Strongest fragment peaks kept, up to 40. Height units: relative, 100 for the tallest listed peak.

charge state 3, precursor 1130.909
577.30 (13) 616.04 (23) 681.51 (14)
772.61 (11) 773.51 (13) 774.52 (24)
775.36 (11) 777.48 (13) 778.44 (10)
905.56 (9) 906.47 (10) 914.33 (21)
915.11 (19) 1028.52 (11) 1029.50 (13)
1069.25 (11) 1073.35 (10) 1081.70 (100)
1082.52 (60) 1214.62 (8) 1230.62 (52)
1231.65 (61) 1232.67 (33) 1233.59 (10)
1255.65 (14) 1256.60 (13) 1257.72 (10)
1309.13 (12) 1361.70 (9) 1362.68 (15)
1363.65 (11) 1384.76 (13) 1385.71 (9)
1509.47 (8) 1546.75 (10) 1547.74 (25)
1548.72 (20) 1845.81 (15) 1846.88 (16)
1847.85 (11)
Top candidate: (+229.16)-GPVGSGSSGINIQC(+57.02)STIGQMPNNQSINSK(+229.16)
Confidence: 0.90
Mods: a TMT 6/10/11-plex tag on the N-terminus, carbamidomethylation on C14 and a TMT 6/10/11-plex tag on K29
Elemental formula: C134[13C]8H238N40[15N]2O49S2
Monoisotopic mass: 3389.7073 Da
Cleavages seen: 9 of 28
Protein: Trinucleotide repeat-containing gene 6A protein (TNRC6A, Q8NDV7)
Taxon: Homo sapiens
Residues the ladder does not order: G1-I10, N11-I12, Q13-C14, S15-I17, G18-Q19, P21-N23, S25-I26, N27-K29
What each peak is:
y3 577.30
y9++ 616.04
y10++ 681.51
b14++ 772.61
y5 777.48
y6 905.56
b10 1028.52
y9 1230.62
b12 1255.65
b12 13C 1256.60
y10 1361.70
y12 1546.75

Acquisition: The sample was taken from Homo sapiens. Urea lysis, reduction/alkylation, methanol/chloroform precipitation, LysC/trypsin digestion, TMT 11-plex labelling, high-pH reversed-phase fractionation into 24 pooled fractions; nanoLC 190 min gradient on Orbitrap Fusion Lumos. Conditions of this sample: run type: fraction series; strain: Jurkat; material: cells; health: T-cell acute lymphoblastic leukemia cell line; time: 4 hours; tmt channels: vehicle (DMSO) x3, ALV1 1 µM, ALV2 1 µM; fraction: 2. The digesting enzyme was trypsin. Spectra were acquired by CID fragmentation; the instrument was Orbitrap Fusion Lumos. The fragment scans are low resolution (about ±0.5 m/z).